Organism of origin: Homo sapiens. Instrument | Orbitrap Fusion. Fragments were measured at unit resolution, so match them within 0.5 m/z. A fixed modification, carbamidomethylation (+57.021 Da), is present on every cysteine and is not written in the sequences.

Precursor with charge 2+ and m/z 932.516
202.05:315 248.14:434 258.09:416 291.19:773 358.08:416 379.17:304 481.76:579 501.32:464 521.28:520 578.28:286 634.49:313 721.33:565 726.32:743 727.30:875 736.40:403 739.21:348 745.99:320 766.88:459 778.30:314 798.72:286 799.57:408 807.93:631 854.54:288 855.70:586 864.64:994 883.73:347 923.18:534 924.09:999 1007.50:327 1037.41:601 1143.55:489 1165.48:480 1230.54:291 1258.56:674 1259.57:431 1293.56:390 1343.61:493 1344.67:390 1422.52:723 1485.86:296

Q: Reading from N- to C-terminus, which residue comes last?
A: Residue: lysine (K).

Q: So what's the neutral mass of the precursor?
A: 1863.017 Da, found by subtracting 1.00728 from the m/z and multiplying the difference by 2.

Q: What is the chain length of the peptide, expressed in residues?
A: Its length is 15 residues.

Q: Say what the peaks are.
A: 291.19 (y2), 521.28 (y4), 634.49 (y5), 1007.50 (y8), 1143.55 (y9), 1258.56 (y10), 1485.86 (y12), 807.93 (y13^2+), 864.64 (y14^2+), 379.17 (b3), 721.33 (b6), 1230.54 (b10), 1343.61 (b11), 798.72 (y13-H2O^2+), 578.28 (a5), 923.18 (precursor-H2O^2+), 1259.57 (y10 13C), 1344.67 (b11 13C)

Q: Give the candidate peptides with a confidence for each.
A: K(+8)IEQVDK(+8)EDEITEK(+8)K(+8)
Confidence: 99%

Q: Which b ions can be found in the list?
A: b3, b6, b10 and b11.